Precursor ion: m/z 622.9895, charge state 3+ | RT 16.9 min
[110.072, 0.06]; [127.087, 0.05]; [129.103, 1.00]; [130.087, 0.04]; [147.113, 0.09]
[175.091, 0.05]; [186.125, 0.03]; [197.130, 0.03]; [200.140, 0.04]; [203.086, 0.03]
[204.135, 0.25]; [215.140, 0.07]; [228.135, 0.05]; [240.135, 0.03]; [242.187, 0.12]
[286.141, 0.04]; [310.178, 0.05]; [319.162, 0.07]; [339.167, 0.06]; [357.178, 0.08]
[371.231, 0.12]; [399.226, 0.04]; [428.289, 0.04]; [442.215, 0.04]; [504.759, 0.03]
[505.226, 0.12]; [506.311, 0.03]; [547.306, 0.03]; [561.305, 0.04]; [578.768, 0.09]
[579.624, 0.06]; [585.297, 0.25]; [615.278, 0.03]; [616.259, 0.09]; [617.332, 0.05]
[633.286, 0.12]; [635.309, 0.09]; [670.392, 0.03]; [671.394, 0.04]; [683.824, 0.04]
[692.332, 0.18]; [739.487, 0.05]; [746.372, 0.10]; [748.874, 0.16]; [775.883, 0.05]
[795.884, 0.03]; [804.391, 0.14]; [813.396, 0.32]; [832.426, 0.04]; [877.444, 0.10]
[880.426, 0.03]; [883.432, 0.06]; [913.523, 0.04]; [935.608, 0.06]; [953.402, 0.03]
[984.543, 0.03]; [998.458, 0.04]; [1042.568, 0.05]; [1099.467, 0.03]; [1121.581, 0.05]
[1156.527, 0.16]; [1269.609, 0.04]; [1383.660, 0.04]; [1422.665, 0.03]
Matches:
1. IKEINLGTDHIQGEDGK | high
Error: -0.9 ppm
Intensity explained: 79%
Cleavages seen: 14 of 16
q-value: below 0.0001
Protein match: DNA/RNA-binding protein Alba (albA, P60850)
Protein's organism: Methanococcus maripaludis
Order taken from the database: G7-T8, G13-E14
Peak labels: 110.072 imm H, 129.103 y1-H2O, 130.087 y1-NH3, 147.113 y1, 186.125 y2-H2O, 200.140 int. IN-CO, 204.135 y2, 228.135 int. IN, 242.187 b2, 319.162 y3, 339.167 int. EIN-H2O, 357.178 int. EIN, 371.231 b3, 442.215 y8++, 505.226 y5, 561.305 b10++, 578.768 y11++, 585.297 y16+++, 615.278 y6-H2O, 616.259 y6-NH3, 633.286 y6, 635.309 y12++, 683.824 y13-NH3++, 692.332 y13++, 746.372 y7, 748.874 y14++, 804.391 y15-H2O++, 813.396 y15++, 832.426 b15++, 877.444 y16++, 883.432 y8, 984.543 b9, 998.458 y9, 1156.527 y11, 1269.609 y12, 1383.660 y13

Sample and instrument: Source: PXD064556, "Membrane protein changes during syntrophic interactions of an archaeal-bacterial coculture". The study's record names Nitratidesulfovibrio vulgaris str. Hildenborough and Methanococcus maripaludis S2. Sample details: material: whole cells; medium: CCMA medium, anaerobic, 37 °C; time: stationary phase. Protease used: trypsin. Tandem mass spectra were obtained on Orbitrap Exploris 480 by means of HCD fragmentation.